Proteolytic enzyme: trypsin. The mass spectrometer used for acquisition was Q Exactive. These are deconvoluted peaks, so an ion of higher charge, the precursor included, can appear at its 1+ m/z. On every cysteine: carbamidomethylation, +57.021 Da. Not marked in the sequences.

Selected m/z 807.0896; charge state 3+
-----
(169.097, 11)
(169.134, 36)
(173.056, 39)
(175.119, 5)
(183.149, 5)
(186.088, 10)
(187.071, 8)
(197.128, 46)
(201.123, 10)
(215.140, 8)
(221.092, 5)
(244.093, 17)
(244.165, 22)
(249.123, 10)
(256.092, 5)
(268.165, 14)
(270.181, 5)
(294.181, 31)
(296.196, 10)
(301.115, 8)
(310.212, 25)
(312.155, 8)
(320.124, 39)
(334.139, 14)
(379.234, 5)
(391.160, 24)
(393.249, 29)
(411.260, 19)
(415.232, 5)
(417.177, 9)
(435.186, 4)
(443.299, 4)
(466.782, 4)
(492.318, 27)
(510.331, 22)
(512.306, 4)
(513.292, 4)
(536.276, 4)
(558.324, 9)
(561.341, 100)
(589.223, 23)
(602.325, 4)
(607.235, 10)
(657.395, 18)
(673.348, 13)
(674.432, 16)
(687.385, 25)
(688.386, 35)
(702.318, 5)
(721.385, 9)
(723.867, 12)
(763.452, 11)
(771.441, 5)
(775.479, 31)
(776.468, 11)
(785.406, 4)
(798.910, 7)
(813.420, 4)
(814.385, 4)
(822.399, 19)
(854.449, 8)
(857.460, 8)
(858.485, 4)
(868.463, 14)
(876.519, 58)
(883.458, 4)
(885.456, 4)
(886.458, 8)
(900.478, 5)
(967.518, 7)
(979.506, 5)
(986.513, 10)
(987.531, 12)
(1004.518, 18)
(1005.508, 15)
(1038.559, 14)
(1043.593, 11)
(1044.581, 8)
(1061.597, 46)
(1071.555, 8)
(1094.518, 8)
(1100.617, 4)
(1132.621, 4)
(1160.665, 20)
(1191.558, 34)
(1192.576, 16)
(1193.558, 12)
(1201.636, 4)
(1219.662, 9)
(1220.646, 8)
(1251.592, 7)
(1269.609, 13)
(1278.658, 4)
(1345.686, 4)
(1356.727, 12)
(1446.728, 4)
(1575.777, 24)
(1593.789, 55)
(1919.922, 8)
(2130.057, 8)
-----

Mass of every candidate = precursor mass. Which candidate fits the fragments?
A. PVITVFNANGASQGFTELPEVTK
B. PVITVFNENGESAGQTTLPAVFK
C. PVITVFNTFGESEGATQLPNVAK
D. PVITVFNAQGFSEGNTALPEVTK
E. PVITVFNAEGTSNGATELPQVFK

The answer is PVITVFNENGESAGQTTLPAVFK, option B.

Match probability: 99%
Matched peaks:
ion	m/z
y2	294.181
y3	393.249
y5	561.341
y6	674.432
y7	775.479
y8	876.519
y10	1061.597
y11	1132.621
y12	1219.662
b2	197.128
b3	310.212
b4	411.260
b5	510.331
b6	657.395
b7	771.441
b8	900.478
b10	1071.555
y7-18(2+)	379.234
y10-18	1043.593
y10-17	1044.581
b5-18	492.318
b8-17	883.458
b12-18	1269.609
a2	169.134
internal PAV	268.165
internal ENG	301.115
internal FNE	391.160
internal PAVF	415.232